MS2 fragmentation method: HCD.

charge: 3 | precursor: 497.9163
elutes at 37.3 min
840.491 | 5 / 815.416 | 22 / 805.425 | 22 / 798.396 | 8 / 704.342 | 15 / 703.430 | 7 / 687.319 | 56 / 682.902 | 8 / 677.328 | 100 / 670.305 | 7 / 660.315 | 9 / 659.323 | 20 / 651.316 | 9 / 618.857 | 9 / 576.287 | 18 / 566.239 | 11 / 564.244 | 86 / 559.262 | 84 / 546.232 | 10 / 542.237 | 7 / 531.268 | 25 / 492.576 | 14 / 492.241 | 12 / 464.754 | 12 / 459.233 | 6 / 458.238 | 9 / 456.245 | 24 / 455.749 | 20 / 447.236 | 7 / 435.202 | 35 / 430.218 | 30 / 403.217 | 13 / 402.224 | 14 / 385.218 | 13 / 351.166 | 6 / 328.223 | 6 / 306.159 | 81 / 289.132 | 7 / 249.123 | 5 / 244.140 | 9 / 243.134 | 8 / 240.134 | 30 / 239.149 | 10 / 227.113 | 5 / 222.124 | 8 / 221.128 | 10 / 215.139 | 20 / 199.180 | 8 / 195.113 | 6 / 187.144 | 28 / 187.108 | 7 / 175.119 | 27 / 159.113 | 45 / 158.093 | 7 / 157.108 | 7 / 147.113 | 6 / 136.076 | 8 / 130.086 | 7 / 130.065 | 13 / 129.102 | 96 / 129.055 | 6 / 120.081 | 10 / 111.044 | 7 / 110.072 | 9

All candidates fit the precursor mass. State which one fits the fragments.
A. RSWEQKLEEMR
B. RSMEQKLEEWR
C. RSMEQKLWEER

Option A: RSWEQKLEEMR. A count of matched b and y ions gives 13 for A, 3 for B and 3 for C.

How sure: 99%
Peak annotations: 175.119 [y_1]; 306.159 [y_2]; 435.202 [y_3]; 564.244 [y_4]; 677.328 [y_5]; 805.425 [y_6]; 403.217 [y_6++]; 244.140 [b_2]; 430.218 [b_3]; 559.262 [b_4]; 687.319 [b_5]; 815.416 [b_6]; 464.754 [b_7++]; 157.108 [y_1-H2O]; 158.093 [y_1-NH3]; 289.132 [y_2-NH3]; 546.232 [y_4-H2O]; 458.238 [y_7-H2O++]; 227.113 [b_2-NH3]; 542.237 [b_4-NH3]; 455.749 [b_7-H2O++]; 456.245 [b_7-NH3++]; 402.224 [a_3]; 531.268 [a_4]; 659.323 [a_5]; 492.241 [prec-NH3+++]; 215.139 [internal-LE-CO]; 243.134 [internal-LE]; 492.576 [prec-NH3+++ isotope]